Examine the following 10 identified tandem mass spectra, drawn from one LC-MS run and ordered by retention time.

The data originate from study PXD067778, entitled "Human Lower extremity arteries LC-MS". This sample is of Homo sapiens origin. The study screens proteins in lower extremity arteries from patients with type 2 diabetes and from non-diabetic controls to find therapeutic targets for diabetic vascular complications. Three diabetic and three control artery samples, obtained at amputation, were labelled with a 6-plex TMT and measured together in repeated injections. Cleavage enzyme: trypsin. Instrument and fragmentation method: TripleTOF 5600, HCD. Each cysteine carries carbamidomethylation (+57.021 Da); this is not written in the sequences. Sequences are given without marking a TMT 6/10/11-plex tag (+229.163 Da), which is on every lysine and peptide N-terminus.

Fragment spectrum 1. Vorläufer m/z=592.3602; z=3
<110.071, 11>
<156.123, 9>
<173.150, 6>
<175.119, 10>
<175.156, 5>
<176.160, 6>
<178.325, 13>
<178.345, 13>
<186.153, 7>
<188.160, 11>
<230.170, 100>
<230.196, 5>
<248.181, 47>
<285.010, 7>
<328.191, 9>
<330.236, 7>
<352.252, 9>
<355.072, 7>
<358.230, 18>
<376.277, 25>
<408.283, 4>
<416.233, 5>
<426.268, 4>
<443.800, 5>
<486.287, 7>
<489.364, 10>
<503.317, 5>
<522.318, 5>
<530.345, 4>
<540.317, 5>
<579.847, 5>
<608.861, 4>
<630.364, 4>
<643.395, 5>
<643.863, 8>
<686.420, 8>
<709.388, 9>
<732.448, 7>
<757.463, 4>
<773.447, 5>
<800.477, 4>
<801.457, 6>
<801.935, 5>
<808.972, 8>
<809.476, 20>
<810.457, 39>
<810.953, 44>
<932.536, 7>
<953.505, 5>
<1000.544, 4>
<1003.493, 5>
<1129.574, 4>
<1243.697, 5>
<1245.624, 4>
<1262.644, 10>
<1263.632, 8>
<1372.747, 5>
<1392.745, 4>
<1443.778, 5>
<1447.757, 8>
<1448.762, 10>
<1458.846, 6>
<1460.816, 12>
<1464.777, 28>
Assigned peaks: 376.277: y1 +K; 489.364: y2 +L; 732.448: y4 +NE; 932.536: y6 +AE; 358.230: b1 +Q; 486.287: b2 +Q; 522.318: b5++ +KAE; 643.863: b7++ +NE; 330.236: a1; 230.170: whole tag
Matches:
- QQKAENELK | probable, 90%
Modified residues: only the fixed ones; Molecular formula: C69[13C]12H138N17[15N]3O23; Precursor mass error: +1.7 ppm; From protein: Myosin-11 (MYH11, P35749); Location: 868-876; Stretches of unproven order: A4-E5, N6-E7

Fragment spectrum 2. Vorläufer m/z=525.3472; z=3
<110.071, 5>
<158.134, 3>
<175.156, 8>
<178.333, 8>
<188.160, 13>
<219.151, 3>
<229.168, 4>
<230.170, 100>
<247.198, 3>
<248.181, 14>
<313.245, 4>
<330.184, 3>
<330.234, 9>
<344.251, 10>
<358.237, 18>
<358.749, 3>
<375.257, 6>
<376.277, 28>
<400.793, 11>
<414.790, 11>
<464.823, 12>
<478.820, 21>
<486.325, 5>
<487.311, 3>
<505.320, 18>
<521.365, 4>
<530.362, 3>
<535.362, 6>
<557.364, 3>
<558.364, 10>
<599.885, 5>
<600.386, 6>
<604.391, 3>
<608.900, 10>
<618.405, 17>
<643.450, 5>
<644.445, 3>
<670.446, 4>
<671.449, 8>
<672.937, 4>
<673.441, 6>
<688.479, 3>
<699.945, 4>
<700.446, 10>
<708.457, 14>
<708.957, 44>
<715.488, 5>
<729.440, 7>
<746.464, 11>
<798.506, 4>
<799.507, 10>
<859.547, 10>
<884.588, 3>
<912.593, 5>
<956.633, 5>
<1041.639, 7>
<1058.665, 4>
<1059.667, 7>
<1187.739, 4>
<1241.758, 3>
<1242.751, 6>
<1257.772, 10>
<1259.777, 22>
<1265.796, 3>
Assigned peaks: 376.277: y1 +K; 505.320: y2 +E; 618.405: y3 +L; 746.464: y4 +Q; 859.547: y5 +L; 715.488: b2 +QK; 414.790: b3++ +L; 956.633: b4 +Q; 478.820: b4++; 535.362: b5++ +L; 599.885: b6++ +E; 487.311: y2-H2O; 729.440: y4-NH3; 330.234: a1; 230.170: whole tag; 600.386: b6++ isotope
Matches:
- QKLQLEK | secure, 99%
Modified residues: only the fixed ones; Molecular formula: C63[13C]12H131N14[15N]3O18; Precursor mass error: +1.7 ppm; Stretches of unproven order: Q1-K2

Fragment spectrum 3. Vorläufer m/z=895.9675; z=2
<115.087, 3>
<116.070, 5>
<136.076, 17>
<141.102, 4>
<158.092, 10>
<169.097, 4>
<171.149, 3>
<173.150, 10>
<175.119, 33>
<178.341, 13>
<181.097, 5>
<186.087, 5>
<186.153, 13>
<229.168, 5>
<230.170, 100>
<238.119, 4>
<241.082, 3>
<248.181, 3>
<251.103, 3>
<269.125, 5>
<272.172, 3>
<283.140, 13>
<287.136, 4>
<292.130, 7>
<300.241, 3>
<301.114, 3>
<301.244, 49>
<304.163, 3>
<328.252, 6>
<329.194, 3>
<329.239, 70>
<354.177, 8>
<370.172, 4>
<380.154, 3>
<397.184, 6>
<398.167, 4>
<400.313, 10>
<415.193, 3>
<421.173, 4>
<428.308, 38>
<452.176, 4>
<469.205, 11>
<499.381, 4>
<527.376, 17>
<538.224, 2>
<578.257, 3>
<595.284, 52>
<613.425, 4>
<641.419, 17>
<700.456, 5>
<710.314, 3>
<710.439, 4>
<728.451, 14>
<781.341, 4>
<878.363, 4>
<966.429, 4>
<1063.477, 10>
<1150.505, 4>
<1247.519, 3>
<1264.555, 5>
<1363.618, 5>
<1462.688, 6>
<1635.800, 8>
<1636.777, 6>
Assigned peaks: 175.119: y1 +R; 304.163: y2 +E; 595.284: y4 +YQ; 710.314: y5 +D; 781.341: y6 +A; 966.429: y8 +AN; 1063.477: y9 +P; 1150.505: y10 +S; 1264.555: y11 +N; 1363.618: y12 +V; 1462.688: y13 +V; 329.239: b1 +V; 428.308: b2 +V; 527.376: b3 +V; 641.419: b4 +N; 728.451: b5 +S; 158.092: y1-NH3; 287.136: y2-NH3; 415.193: y3-NH3; 578.257: y4-NH3; 878.363: y7-NH3; 1247.519: y11-NH3; 710.439: b5-H2O; 301.244: a1; 400.313: a2; 499.381: a3; 613.425: a4; 700.456: a5; 141.102: internal PA-CO; 169.097: internal PA; 186.087: internal AN; 283.140: internal PAN; 292.130: internal YQ; 301.114: internal NAD; 354.177: internal PANA; 370.172: internal NSPA; 421.173: internal YQE; 469.205: internal PANAD; 136.076: immonium Y; 230.170: whole tag
Matches:
- VVVNSPANADYQER | secure, 99%
Modified residues: only the fixed ones; Molecular formula: C74[13C]4H124N21[15N]O26; Precursor mass error: +2.4 ppm; From protein: Isoform 2 of LIM domain-binding protein 3 (LDB3, O75112-2); Location: 108-121; Stretches of unproven order: A7-N8, Y11-Q12

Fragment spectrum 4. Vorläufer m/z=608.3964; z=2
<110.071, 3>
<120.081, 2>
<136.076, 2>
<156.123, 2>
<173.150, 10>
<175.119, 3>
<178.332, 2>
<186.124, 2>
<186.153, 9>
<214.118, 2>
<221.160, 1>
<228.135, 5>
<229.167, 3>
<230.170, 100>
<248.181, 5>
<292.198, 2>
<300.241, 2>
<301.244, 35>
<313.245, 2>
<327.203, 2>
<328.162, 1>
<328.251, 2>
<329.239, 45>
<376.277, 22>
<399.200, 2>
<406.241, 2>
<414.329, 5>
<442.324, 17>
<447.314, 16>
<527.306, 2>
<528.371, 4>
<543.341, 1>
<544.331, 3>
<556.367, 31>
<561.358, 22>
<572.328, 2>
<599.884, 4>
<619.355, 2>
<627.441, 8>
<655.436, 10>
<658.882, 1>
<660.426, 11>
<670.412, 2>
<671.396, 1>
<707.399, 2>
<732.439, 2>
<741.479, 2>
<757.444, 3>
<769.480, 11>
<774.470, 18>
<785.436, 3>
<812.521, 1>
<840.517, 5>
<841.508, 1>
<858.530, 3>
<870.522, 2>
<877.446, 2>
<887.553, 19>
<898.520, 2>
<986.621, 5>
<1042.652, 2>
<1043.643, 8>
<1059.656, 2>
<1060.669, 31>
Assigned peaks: 376.277: y1 +K; 447.314: y2 +A; 561.358: y3 +N; 660.426: y4 +V; 774.470: y5 +N; 887.553: y6 +I; 329.239: b1 +V; 442.324: b2 +I; 556.367: b3 +N; 655.436: b4 +V; 769.480: b5 +N; 840.517: b6 +A; 544.331: y3-NH3; 757.444: y5-NH3; 870.522: y6-NH3; 301.244: a1; 414.329: a2; 528.371: a3; 627.441: a4; 812.521: a6; 599.884: precursor-NH3++; 186.124: internal NV-CO; 214.118: internal NV; 228.135: internal IN; 327.203: internal INV; 328.162: internal NVN; 399.200: internal NVNA; 230.170: whole tag
Matches:
- VINVNAK | secure, 99%
Modified residues: only the fixed ones; Molecular formula: C49[13C]8H100N12[15N]2O14; Precursor mass error: +2.5 ppm; From protein: Calsequestrin-1 (CASQ1, P31415); Location: 49-55; Stretches of unproven order: none

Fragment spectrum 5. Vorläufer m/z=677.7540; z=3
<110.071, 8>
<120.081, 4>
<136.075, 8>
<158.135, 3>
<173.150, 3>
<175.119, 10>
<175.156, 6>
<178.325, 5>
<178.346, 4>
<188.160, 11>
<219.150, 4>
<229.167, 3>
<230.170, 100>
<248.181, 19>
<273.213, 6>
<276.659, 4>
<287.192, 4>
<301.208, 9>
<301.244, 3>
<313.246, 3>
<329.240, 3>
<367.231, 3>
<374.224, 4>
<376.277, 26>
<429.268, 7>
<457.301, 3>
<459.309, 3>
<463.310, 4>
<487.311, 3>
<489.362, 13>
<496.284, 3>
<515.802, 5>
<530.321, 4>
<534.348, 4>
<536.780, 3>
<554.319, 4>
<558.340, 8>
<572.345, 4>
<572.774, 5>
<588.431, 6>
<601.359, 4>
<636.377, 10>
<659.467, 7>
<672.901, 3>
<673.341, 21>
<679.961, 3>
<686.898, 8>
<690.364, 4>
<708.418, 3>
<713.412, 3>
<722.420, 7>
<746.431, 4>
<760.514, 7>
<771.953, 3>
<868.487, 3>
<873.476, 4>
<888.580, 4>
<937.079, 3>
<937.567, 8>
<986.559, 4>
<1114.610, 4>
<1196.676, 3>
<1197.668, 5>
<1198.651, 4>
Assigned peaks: 376.277: y1 +K; 489.362: y2 +L; 588.431: y3 +V; 659.467: y4 +A; 760.514: y5 +T; 888.580: y6 +Q; 679.961: y8++ +KL; 301.208: b1 +A; 429.268: b2 +Q; 673.341: b4 +ED; 515.802: b5++ +K; 572.345: b6++ +L; 636.377: b7++ +Q; 686.898: b8++ +T; 722.420: b9++ +A; 771.953: b10++ +V; 713.412: b9-H2O++; 273.213: a1; 530.321: a3; 230.170: whole tag
Matches:
- AQEDKLQTAVLK | secure, 99%
Modified residues: only the fixed ones; Molecular formula: C82[13C]12H162N19[15N]3O26; Precursor mass error: +2.8 ppm; From protein: Caldesmon (CALD1, Q05682); Location: 423-434; Stretches of unproven order: E3-D4

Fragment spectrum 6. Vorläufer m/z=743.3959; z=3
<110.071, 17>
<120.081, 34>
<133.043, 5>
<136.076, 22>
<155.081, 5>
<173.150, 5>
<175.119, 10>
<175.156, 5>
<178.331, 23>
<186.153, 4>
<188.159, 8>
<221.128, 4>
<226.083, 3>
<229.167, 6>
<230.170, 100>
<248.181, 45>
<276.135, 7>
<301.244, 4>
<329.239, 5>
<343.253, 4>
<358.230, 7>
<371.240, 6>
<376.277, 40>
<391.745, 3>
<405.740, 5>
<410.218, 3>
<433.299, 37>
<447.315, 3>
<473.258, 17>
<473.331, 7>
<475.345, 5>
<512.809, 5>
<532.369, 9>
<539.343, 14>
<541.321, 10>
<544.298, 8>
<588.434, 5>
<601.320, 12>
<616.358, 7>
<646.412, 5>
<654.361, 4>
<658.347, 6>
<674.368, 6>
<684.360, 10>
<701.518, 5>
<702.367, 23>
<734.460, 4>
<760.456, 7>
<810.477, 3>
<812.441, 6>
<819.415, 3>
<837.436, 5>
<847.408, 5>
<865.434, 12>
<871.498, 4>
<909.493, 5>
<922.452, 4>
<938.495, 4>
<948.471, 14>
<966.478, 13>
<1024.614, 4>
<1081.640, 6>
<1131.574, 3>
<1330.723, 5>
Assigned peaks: 376.277: y1 +K; 433.299: y2 +G; 532.369: y3 +V; 646.412: y4 +N; 760.456: y5 +N; 358.230: b1 +Q; 473.258: b2 +D; 544.298: b3 +A; 601.320: b4 +G; 702.367: b5 +T; 865.434: b6 +Y; 966.478: b7 +T; 871.498: y6-NH3; 684.360: b5-H2O; 948.471: b7-H2O; 674.368: a5; 837.436: a6; 276.135: internal FQ; 120.081: immonium F; 136.076: immonium Y; 230.170: whole tag
Matches:
- QDAGTYTFQVQNNVGK | secure, 99%
Modified residues: only the fixed ones; Molecular formula: C92[13C]8H156N24[15N]2O31; Precursor mass error: +0.9 ppm; From protein: Titin (TTN, Q8WZ42); Location: 6696-6711; Stretches of unproven order: F8-Q11

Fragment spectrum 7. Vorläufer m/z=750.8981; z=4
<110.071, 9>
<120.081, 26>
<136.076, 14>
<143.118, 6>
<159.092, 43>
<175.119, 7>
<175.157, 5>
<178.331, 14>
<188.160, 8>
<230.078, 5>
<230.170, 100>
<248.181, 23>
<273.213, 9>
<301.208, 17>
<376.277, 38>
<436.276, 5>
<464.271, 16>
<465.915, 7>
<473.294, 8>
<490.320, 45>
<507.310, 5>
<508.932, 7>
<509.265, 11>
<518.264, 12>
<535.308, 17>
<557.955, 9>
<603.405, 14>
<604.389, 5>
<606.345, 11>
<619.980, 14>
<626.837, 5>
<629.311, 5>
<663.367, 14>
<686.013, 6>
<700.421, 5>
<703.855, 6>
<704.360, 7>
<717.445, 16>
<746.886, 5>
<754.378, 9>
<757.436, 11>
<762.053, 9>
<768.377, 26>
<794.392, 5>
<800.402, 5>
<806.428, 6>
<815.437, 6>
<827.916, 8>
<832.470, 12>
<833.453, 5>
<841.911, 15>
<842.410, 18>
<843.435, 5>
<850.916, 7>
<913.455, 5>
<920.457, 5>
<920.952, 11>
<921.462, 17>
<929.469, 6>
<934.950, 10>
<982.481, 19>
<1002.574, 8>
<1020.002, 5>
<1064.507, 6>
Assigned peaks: 376.277: y1 +K; 490.320: y2 +N; 603.405: y3 +L; 717.445: y4 +N; 832.470: y5 +D; 1002.574: y7 +GL; 301.208: b1 +A; 464.271: b2 +Y; 535.308: b3 +A; 606.345: b4 +A; 663.367: b5 +G; 982.481: b8 +FGD; 518.264: b12+++; 629.311: b14+++ +FW; 686.013: b16+++ +LG; 762.053: b18+++ +LD; 473.294: y2-NH3; 700.421: y4-NH3; 703.855: b11-NH3++; 768.377: b12-NH3++; 841.911: b13-NH3++; 934.950: b14-NH3++; 1020.002: b16-NH3++; 273.213: a1; 436.276: a2; 507.310: a3; 230.078: internal DN; 120.081: immonium F; 136.076: immonium Y; 159.092: immonium W; 230.170: whole tag; 704.360: b11-NH3++ isotope; 842.410: b13-NH3++ isotope
Matches:
- AYAAGFGDRREEFWLGLDNLNK | secure, 99%
Modified residues: only the fixed ones; Molecular formula: C131[13C]8H208N34[15N]2O38; Precursor mass error: -0.9 ppm; From protein: Tenascin (TNC, P24821); Location: 2042-2063; Stretches of unproven order: F6-D8, R9-E12, F13-W14

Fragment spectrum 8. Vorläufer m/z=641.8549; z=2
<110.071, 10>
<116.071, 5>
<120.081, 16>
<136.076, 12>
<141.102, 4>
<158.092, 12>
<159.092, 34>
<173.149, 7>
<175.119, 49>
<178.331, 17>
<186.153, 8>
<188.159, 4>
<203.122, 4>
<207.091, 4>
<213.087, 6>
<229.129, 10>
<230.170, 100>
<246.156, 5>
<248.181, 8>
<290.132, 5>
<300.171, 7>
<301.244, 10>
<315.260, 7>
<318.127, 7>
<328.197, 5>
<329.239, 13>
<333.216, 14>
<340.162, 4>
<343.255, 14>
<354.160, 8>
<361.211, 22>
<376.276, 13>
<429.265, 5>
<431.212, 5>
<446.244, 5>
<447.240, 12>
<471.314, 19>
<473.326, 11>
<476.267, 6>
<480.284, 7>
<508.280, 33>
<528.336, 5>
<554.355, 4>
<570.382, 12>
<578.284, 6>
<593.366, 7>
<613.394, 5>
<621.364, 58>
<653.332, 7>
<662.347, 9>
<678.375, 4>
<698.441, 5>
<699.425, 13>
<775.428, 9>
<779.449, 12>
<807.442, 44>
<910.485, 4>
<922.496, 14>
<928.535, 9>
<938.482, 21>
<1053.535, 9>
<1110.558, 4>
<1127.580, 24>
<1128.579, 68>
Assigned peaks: 175.119: y1 +R; 246.156: y2 +A; 476.267: y4 +MV; 662.347: y5 +W; 775.428: y6 +L; 922.496: y7 +F; 361.211: b1 +M; 508.280: b2 +F; 621.364: b3 +L; 807.442: b4 +W; 938.482: b5 +M; 158.092: y1-NH3; 229.129: y2-NH3; 328.197: y3-NH3; 333.216: a1; 480.284: a2; 593.366: a3; 779.449: a4; 910.485: a5; 290.132: internal WM-CO; 300.171: internal LW; 318.127: internal WM; 431.212: internal LWM; 447.240: internal FLW; 578.284: internal FLWM; 120.081: immonium F; 159.092: immonium W; 230.170: whole tag
Matches:
- MFLWMVAR | secure, 99%
Modified residues: only the fixed ones; Molecular formula: C58[13C]4H96N13[15N]O11S2; Precursor mass error: +1.8 ppm; From protein: Myosin-2 (MYH2, Q9UKX2); Location: 438-445; Stretches of unproven order: none

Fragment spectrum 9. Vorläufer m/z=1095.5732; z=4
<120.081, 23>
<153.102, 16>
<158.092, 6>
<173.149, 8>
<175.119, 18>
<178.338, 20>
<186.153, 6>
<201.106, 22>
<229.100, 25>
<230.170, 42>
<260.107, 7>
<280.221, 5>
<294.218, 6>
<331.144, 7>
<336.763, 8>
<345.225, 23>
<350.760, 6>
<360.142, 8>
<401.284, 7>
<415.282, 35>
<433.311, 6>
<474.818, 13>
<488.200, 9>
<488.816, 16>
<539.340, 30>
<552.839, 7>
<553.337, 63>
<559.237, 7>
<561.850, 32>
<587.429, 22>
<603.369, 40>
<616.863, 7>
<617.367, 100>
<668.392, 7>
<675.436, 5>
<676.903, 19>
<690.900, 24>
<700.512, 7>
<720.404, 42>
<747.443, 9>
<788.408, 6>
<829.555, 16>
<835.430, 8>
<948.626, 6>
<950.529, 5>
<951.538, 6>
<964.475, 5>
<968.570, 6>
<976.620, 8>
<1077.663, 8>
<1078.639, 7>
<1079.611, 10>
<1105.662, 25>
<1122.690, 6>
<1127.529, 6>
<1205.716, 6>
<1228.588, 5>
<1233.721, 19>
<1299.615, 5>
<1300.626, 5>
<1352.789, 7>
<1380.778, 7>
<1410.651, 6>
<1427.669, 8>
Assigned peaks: 175.119: y1 +R; 345.225: y3 +GL; 720.404: y6 +FVE; 835.430: y7 +D; 964.475: y8 +E; 1127.529: y9 +Y; 1228.588: y10 +T; 1299.615: y11 +A; 1427.669: y12 +Q; 587.429: b1 +K; 294.218: b1++; 700.512: b2 +I; 350.760: b2++; 829.555: b3 +E; 415.282: b3++; 976.620: b4 +F; 488.816: b4++; 1105.662: b5 +E; 553.337: b5++; 1233.721: b6 +Q; 617.367: b6++; 690.900: b7++ +F; 747.443: b8++ +L; 158.092: y1-NH3; 1410.651: y12-NH3; 948.626: a4; 201.106: internal PM-CO; 229.100: internal PM; 260.107: internal MQ; 331.144: internal MQA; 360.142: internal PMM; 488.200: internal PMMQ; 559.237: internal PMMQA; 120.081: immonium F; 230.170: whole tag; 1300.626: y11 isotope
Matches:
- KIEFEQFLPMMQAISNNKDQATYEDFVEGLR | secure, 99%
Modified residues: only the fixed ones; Molecular formula: C188[13C]12H311N44[15N]3O58S2; Precursor mass error: +1.2 ppm; From protein: Myosin light chain 1/3, skeletal muscle isoform (MYL1, P05976); Location: 107-137; Stretches of unproven order: P9-D19, F26-E28, G29-L30

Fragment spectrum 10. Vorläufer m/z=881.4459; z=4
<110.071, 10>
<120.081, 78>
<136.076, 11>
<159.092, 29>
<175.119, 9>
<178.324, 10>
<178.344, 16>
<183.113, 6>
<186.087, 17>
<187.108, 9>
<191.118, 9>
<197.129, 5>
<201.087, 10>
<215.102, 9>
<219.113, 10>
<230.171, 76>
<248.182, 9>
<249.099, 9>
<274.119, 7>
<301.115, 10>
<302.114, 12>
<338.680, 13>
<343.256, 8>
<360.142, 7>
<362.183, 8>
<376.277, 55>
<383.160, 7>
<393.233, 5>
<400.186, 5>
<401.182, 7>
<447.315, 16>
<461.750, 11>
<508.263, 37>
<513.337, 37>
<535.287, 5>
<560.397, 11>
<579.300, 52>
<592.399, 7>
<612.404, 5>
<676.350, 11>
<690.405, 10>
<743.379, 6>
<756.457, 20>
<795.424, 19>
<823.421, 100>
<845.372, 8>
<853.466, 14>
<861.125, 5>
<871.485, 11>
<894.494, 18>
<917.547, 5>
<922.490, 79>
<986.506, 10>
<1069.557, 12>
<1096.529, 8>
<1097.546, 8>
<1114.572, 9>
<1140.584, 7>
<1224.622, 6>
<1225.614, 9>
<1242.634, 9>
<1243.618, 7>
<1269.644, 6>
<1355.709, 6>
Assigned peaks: 376.277: y1 +K; 513.337: y2 +H; 612.404: y3 +V; 756.457: y5 +GS; 871.485: y6 +D; 986.506: y7 +D; 1114.572: y8 +Q; 1242.634: y9 +Q; 1355.709: y10 +I; 393.233: b1 +Y; 508.263: b2 +D; 579.300: b3 +A; 676.350: b4 +P; 823.421: b5 +F; 922.490: b6 +V; 1069.557: b7 +F; 1140.584: b8 +A; 1269.644: b9 +E; 853.466: y6-H2O; 1097.546: y8-NH3; 1224.622: y9-H2O; 1225.614: y9-NH3; 795.424: a5; 894.494: a6; 186.087: internal NA; 187.108: internal SV; 191.118: internal FA-CO; 201.087: internal AE; 215.102: internal DV; 219.113: internal FA; 274.119: internal DW-CO; 301.115: internal NAD; 302.114: internal DW; 400.186: internal VNAD; 401.182: internal VDW; 110.071: immonium H; 120.081: immonium F; 136.076: immonium Y; 159.092: immonium W; 230.171: whole tag
Matches:
- YDAPFVFAEVNADVVDWIQQDDGSVHK | secure, 99%
Modified residues: only the fixed ones; Molecular formula: C155[13C]8H238N36[15N]2O49; Precursor mass error: +1.0 ppm; From protein: Protein-glutamine gamma-glutamyltransferase 2 (TGM2, P21980); Location: 388-414; Stretches of unproven order: V10-W17, G23-S24